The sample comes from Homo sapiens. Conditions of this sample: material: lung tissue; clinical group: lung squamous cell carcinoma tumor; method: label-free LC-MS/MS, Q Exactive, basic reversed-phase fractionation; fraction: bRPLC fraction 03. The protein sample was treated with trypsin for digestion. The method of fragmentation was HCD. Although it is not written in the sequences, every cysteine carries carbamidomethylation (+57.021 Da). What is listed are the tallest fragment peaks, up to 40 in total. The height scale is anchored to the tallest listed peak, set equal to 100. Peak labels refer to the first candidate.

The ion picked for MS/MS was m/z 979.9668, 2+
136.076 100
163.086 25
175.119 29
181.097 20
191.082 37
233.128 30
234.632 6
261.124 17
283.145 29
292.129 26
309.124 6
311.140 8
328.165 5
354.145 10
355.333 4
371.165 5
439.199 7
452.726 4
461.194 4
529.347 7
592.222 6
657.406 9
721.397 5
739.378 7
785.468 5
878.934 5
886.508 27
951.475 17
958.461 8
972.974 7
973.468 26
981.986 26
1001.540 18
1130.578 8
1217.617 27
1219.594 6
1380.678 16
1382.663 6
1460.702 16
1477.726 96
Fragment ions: [(175.119, "y1"), (529.347, "y4"), (657.406, "y5"), (785.468, "y6"), (886.508, "y7"), (1001.540, "y8"), (1130.578, "y9"), (1217.617, "y10"), (1380.678, "y11"), (1477.726, "y12"), (739.378, "y12²⁺"), (191.082, "b1"), (354.145, "b2"), (1460.702, "y12-NH3"), (163.086, "a1"), (233.128, "PY-CO internal"), (261.124, "PY internal"), (292.129, "YQ internal"), (592.222, "PYSED internal"), (136.076, "imm(Y)")]
Proposed sequence: [+43.0058]-FYQPYSEDTQQQIIR
Match probability: 0.99
PTMs: carbamylation on the N-terminus
Elemental formula: C87H127N23O29
Calculated monoisotopic mass: 1957.9170 Da
Mass error: +1.0 ppm
Intensity explained: 71%
Taxon: Homo sapiens
Observed mass: 1957.919 Da